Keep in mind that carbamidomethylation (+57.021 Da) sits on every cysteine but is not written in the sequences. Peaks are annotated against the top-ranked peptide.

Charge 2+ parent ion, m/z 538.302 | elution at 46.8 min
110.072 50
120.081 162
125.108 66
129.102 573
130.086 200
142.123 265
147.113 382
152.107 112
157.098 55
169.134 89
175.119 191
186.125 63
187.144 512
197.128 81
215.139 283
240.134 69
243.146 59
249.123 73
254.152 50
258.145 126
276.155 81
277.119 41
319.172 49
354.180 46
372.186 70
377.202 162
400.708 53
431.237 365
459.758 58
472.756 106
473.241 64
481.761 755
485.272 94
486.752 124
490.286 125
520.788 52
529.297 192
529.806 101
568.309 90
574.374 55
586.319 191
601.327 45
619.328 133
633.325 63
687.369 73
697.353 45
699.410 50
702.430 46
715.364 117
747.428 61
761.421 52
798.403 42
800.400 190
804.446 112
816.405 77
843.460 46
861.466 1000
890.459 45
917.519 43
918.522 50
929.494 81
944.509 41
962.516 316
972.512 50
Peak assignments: y1-H2O (129.10); y1-NH3 (130.09); y1 (147.11); internal-GK (186.13); a2 (187.14); b2-H2O (197.13); b2 (215.14); internal-GGK (243.15); b3-H2O (254.15); y2-H2O (258.15); y2 (276.16); internal-GGKE (372.19); y3 (377.20); y8++ (431.24); y9-H2O++ (472.76); y9++ (481.76); y4 (490.29); precursor-H2O++ (529.30); b6-H2O (568.31); b6 (586.32); y5 (619.33); b7 (699.41); y6 (747.43); y7 (804.45); y8-H2O (843.46); y8 (861.47); b9 (929.49); y9-H2O (944.51); y9 (962.52)
Putative IDs:
* LTGGKEITEK (confident)
Protein: Replication factor C subunit 4 (RFC4, P35249)
Taxon: Homo sapiens
Neutral mass: 1074.589 Da

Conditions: organism=Homo sapiens. Experimental condition: material: cell line; strain: PEO1. Peptides were produced with trypsin as the protease. Fragmentation = HCD.